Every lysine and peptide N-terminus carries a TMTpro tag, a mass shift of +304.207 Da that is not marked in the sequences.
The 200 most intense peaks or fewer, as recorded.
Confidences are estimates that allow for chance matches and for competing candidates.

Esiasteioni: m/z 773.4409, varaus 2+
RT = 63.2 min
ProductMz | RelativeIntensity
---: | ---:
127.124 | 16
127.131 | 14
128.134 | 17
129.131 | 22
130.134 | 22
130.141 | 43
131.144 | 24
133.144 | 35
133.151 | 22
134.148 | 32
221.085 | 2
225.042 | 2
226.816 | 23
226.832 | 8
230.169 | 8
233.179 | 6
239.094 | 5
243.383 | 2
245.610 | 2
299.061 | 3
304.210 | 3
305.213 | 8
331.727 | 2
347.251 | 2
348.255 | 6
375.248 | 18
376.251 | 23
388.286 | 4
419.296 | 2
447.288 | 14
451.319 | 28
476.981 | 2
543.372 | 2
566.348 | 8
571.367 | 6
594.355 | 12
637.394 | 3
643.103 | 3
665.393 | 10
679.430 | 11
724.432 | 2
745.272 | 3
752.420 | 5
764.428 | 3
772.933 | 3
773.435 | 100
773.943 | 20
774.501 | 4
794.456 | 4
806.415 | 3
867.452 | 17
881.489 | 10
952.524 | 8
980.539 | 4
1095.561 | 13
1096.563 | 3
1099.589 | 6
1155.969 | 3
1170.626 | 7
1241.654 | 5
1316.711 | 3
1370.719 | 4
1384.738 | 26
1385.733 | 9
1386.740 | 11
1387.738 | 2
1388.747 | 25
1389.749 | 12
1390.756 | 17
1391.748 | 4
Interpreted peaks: 451.319 [y1], 566.348 [y2], 679.430 [y3], 794.456 [y4], 881.489 [y5], 952.524 [y6], 1099.589 [y7], 1170.626 [y8], 376.251 [b1], 447.288 [b2], 594.355 [b3], 665.393 [b4], 752.420 [b5], 867.452 [b6], 980.539 [b7], 1095.561 [b8], 348.255 [a1], 419.296 [a2], 637.394 [a4], 724.432 [a5], 764.428 [precursor-18(2+)], 773.435 [precursor(2+)], 305.213 [whole tag], 127.124 [tag reporter], 127.131 [tag reporter], 128.134 [tag reporter], 129.131 [tag reporter], 130.134 [tag reporter], 130.141 [tag reporter], 131.144 [tag reporter], 133.144 [tag reporter], 133.151 [tag reporter], 134.148 [tag reporter], 773.943 [precursor(2+) 13C], 1096.563 [b8 13C]
Candidate: AAFASDLDK - 0.99
Elemental formula: C57[13C]14H114N12[15N]4O21 | Calculated monoisotopic mass: 1544.8696 Da | Precursor error: -1.5 ppm | Cleavages seen: 8 of 8 | Protein match: ATP synthase subunit alpha (atpA, Q6MGM5) | Location: 398-406 | Species: Bdellovibrio bacteriovorus | Precursor neutral mass: 1544.867 Da | Specificity: one end was not made by the enzyme

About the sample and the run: The protease used was trypsin. Instrument for these spectra: Orbitrap Fusion Lumos.